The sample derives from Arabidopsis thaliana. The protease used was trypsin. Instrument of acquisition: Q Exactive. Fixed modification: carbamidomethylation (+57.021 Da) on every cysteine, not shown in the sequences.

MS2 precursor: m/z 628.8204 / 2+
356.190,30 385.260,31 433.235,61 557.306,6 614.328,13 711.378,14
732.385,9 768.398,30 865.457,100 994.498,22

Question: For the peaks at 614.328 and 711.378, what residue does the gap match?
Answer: The gap amounts to 97.050; the matching residue is proline (P) at residue mass 97.053.

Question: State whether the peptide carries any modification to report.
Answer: Negative.

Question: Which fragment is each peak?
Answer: 865.457: y9; 433.235: y9(2+); 385.260: y3; 768.398: y8; 356.190: y7(2+); 994.498: y10; 711.378: y7; 614.328: y6; 557.306: y5

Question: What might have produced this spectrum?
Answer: YVEPGPGGDPIR - 0.99

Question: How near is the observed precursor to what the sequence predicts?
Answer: The theoretical m/z is 628.8171, which gives an error of +5.2 ppm.